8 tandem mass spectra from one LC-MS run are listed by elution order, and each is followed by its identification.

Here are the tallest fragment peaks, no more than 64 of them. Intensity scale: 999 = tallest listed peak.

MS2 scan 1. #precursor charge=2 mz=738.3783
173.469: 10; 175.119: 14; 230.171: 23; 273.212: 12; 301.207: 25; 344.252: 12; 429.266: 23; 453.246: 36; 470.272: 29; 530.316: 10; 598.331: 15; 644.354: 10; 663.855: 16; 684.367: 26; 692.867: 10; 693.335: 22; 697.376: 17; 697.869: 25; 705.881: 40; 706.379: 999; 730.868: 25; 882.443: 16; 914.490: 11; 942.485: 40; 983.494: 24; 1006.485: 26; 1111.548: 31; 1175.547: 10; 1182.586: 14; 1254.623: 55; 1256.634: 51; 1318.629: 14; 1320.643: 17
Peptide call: (+229.16)-AQTGGM(+15.99)SQPPTR (prob. 0.90)
Theoretical neutral mass: 1474.7401 Da
Peak identities: 175.119 [y1], 230.171 [cleaved tag], 273.212 [a1], 301.207 [b1], 429.266 [b2], 453.246 [y4-NH3], 470.272 [y4], 530.316 [b3], 598.331 [y5], 644.354 [b5], 706.379 [precursor-CH4SO²⁺], 882.443 [y9-CH4SO], 942.485 [b8-CH4SO], 983.494 [y10-CH4SO], 1006.485 [b8], 1111.548 [y11-CH4SO], 1175.547 [y11], 1182.586 [b10-H2O]

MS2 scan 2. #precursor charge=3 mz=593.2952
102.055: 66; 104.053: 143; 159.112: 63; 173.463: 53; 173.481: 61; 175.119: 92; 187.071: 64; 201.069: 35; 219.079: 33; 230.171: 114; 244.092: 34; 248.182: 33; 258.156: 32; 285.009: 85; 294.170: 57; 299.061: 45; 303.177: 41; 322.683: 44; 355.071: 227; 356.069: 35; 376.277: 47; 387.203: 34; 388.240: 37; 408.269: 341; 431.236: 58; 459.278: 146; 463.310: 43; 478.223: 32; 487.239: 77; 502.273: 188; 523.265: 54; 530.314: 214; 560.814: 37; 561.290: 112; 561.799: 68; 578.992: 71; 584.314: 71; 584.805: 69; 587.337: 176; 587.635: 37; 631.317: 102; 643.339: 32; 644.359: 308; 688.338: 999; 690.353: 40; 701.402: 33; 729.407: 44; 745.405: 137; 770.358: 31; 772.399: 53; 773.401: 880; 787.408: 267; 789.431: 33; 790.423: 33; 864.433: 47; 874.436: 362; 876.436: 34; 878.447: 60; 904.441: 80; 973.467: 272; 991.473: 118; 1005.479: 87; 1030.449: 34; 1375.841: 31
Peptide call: (+229.16)-SAAAGGEMSVGEAQQR (prob. 0.99)
Theoretical neutral mass: 1776.8628 Da
Peak identities: 102.055 [Imm-E], 104.053 [Imm-M], 175.119 [y1], 187.071 [GE internal], 201.069 [MS-H2O internal], 219.079 [MS internal], 230.171 [cleaved tag], 244.092 [GGE internal], 303.177 [y2], 388.240 [b2], 431.236 [y3], 459.278 [b3], 502.273 [y4], 530.314 [b4], 587.337 [b5], 631.317 [y5], 644.359 [b6], 688.338 [y6], 745.405 [a7], 773.401 [b7], 787.408 [y7], 874.436 [y8], 904.441 [b8], 973.467 [b9-H2O], 991.473 [b9], 1005.479 [y9]

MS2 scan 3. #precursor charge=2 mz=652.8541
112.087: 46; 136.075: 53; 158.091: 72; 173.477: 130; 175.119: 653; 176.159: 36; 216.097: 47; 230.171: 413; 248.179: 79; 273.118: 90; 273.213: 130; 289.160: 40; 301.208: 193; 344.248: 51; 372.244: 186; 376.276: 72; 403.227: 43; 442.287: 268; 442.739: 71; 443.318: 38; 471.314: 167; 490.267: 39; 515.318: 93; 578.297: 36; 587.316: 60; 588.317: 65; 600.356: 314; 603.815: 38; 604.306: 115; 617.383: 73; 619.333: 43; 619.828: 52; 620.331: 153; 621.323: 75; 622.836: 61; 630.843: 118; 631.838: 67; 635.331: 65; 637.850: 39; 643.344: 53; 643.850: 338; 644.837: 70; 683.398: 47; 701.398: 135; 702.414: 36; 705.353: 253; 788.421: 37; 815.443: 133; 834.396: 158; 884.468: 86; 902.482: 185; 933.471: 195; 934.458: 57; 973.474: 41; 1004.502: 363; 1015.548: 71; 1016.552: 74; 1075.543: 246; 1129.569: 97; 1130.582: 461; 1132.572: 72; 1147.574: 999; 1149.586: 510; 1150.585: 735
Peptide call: (+229.16)-AAVETNSLDR (prob. 0.99)
Theoretical neutral mass: 1303.6935 Da
Peak identities: 112.087 [Imm-R-NH3], 158.091 [y1-NH3], 175.119 [y1], 216.097 [TN internal], 230.171 [cleaved tag], 273.118 [y2-NH3], 273.213 [a1], 301.208 [b1], 344.248 [a2], 372.244 [b2], 403.227 [y3], 443.318 [a3], 471.314 [b3], 490.267 [y4], 600.356 [b4], 604.306 [y5], 643.850 [precursor-H2O²⁺], 683.398 [b5-H2O], 701.398 [b5], 705.353 [y6], 815.443 [b6], 834.396 [y7], 884.468 [b7-H2O], 902.482 [b7], 933.471 [y8], 1004.502 [y9], 1130.582 [b9]

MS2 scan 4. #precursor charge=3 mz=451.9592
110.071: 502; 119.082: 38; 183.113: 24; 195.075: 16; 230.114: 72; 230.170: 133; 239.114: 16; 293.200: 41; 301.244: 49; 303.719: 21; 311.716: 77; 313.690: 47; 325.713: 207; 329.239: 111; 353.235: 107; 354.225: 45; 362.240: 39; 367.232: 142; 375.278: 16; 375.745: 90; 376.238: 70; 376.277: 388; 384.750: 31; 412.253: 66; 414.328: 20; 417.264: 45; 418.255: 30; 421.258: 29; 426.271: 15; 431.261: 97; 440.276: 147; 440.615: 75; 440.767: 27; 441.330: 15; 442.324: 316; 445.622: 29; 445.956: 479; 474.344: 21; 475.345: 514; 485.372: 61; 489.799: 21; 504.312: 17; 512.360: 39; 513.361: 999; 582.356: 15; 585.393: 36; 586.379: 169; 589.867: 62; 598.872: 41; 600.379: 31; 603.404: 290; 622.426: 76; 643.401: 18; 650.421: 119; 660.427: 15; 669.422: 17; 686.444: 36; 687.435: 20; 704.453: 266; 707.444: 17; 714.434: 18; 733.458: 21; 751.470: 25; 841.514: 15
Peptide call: (+229.16)-VLAHTQVK(+229.16) (prob. 0.99)
Theoretical neutral mass: 1352.8546 Da
Peak identities: 110.071 [Imm-H], 230.114 [TQ internal], 230.170 [cleaved tag], 239.114 [HT internal], 301.244 [a1], 325.713 [b4²⁺], 329.239 [b1], 367.232 [b5-H2O²⁺], 376.238 [b5²⁺], 376.277 [y1], 412.253 [y5-H2O²⁺], 414.328 [a2], 421.258 [y5²⁺], 431.261 [b6-H2O²⁺], 442.324 [b2], 445.956 [precursor-H2O³⁺], 475.345 [y2], 489.799 [b7²⁺], 504.312 [y7-H2O²⁺], 513.361 [b3], 585.393 [y3-H2O], 586.379 [y3-NH3], 603.404 [y3], 622.426 [a4], 650.421 [b4], 686.444 [y4-H2O], 704.453 [y4], 733.458 [b5-H2O], 751.470 [b5], 841.514 [y5]

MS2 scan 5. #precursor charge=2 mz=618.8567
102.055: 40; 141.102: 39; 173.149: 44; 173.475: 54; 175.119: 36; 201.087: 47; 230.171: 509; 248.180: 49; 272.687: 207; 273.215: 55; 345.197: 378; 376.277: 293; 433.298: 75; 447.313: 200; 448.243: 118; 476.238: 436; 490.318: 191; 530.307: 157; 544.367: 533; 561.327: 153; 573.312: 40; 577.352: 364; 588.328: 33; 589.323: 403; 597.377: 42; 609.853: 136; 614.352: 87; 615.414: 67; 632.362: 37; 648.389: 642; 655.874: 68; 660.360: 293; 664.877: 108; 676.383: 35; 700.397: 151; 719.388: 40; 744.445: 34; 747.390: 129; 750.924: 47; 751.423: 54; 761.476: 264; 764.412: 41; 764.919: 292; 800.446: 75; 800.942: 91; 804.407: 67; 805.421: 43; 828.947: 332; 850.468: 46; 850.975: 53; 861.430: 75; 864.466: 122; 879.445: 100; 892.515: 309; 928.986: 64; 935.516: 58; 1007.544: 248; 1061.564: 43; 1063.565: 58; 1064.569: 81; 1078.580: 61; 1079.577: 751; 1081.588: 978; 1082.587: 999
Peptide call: (+229.16)-DMIASGGK(+229.16) (prob. 0.99)
Theoretical neutral mass: 1235.6950 Da
Peak identities: 230.171 [cleaved tag], 345.197 [b1], 376.277 [y1], 433.298 [y2], 448.243 [a2], 476.238 [b2], 490.318 [y3], 561.327 [a3], 577.352 [y4], 589.323 [b3], 609.853 [precursor-H2O²⁺], 632.362 [a4], 648.389 [y5], 660.360 [b4], 744.445 [y6-NH3], 747.390 [b5], 761.476 [y6], 804.407 [b6], 861.430 [b7], 892.515 [y7]

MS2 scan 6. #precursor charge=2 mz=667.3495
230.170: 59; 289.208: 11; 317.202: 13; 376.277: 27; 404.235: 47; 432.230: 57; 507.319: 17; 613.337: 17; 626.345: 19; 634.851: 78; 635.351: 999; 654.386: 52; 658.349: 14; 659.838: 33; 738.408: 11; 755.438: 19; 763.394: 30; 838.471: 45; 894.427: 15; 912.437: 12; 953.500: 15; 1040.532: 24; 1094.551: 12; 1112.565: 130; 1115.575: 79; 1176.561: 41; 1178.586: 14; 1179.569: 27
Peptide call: (+229.16)-SDM(+15.99)TFMK(+229.16) (prob. 0.90)
Theoretical neutral mass: 1332.6823 Da
Peak identities: 230.170 [cleaved tag], 289.208 [a1], 317.202 [b1], 376.277 [y1], 404.235 [a2], 432.230 [b2], 507.319 [y2], 635.351 [precursor-CH4SO²⁺], 654.386 [y3], 658.349 [precursor-H2O²⁺], 738.408 [y4-NH3], 755.438 [y4], 838.471 [y5-CH4SO], 894.427 [b6-CH4SO], 953.500 [y6-CH4SO]

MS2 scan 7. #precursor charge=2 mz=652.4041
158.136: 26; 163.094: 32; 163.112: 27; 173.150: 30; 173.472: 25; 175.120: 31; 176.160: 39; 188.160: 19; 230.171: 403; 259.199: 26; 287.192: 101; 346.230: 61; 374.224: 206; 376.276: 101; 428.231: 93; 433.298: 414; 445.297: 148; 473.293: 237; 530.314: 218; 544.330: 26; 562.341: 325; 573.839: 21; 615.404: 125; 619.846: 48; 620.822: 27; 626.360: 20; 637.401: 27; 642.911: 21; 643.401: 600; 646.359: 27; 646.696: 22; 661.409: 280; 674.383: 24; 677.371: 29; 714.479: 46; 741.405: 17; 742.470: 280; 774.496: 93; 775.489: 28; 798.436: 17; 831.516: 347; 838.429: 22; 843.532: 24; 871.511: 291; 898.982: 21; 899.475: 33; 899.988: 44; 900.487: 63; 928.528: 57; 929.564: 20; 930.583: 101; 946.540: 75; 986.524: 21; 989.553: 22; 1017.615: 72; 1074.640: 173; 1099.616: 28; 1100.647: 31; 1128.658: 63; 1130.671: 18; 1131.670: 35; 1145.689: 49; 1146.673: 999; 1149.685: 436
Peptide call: (+229.16)-GSVGLVEGK(+229.16) (prob. 0.99)
Theoretical neutral mass: 1302.7913 Da
Peak identities: 230.171 [cleaved tag], 259.199 [a1], 287.192 [b1], 346.230 [a2], 374.224 [b2], 376.276 [y1], 433.298 [y2], 445.297 [a3], 473.293 [b3], 530.314 [b4], 544.330 [y3-H2O], 562.341 [y3], 615.404 [a5], 643.401 [b5], 661.409 [y4], 742.470 [b6], 774.496 [y5], 831.516 [y6], 871.511 [b7], 928.528 [b8], 930.583 [y7], 1017.615 [y8]

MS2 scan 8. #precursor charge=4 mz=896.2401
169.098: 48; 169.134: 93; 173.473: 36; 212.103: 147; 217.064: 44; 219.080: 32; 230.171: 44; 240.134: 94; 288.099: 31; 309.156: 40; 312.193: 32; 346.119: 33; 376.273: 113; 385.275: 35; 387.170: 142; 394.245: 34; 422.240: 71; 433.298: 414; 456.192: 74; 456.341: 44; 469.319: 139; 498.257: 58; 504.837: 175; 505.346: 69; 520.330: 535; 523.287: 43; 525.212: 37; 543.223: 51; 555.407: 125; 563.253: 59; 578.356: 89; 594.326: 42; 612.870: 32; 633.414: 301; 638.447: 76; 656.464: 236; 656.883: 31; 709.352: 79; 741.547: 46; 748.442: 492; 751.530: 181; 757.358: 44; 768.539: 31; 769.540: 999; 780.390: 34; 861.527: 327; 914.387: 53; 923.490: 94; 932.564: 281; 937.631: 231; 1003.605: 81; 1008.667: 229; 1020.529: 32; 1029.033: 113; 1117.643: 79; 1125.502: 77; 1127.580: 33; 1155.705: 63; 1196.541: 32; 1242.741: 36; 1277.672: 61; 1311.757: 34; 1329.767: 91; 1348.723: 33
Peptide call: (+229.16)-LLVTLPAAM(+15.99)SSPVPNPLTADAC(+57.02)NAALDLSGK(+229.16) (prob. 0.99)
Theoretical neutral mass: 3580.9250 Da
Peak identities: 169.098 [PA internal], 212.103 [PN internal], 219.080 [AM(+15.99) internal], 230.171 [cleaved tag], 240.134 [PAA internal], 309.156 [PNP internal], 312.193 [TLP internal], 346.119 [AC(+57.02)N internal], 376.273 [y1], 387.170 [PAAM(+15.99) internal], 422.240 [PNPL internal], 433.298 [y2], 456.341 [b2], 498.257 [PLTAD internal], 520.330 [y3], 523.287 [PNPLT internal], 555.407 [b3], 594.326 [PNPLTA internal], 633.414 [y4], 638.447 [b4-H2O], 741.547 [a5], 748.442 [y5], 751.530 [b5-H2O], 769.540 [b5], 861.527 [y6], 923.490 [y16²⁺], 932.564 [y7], 937.631 [b7], 1003.605 [y8], 1008.667 [b8], 1020.529 [y18-NH3²⁺], 1029.033 [y18²⁺], 1117.643 [y9], 1155.705 [b9], 1242.741 [b10], 1277.672 [y10], 1311.757 [b11-H2O], 1329.767 [b11], 1348.723 [y11]

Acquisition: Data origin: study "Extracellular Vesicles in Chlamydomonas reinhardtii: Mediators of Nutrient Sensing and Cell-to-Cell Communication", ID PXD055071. Source species: Chlamydomonas reinhardtii. The study examines extracellular vesicles released by the green microalga Chlamydomonas reinhardtii at different growth stages and under nitrogen depletion. EV proteomes were compared across logarithmic growth, nitrogen depletion and plateau (stationary) stage cultures, each in triplicate. Cells grown in TAP or nitrogen-free TAP under continuous light at 25 °C; extracellular vesicles isolated from culture medium and proteins analysed by LC-MS/MS on an Orbitrap Fusion. Recorded for this sample: material: extracellular vesicles from culture medium. The proteins had been digested by trypsin. The instrument in this experiment was Orbitrap Fusion; ions were fragmented by HCD.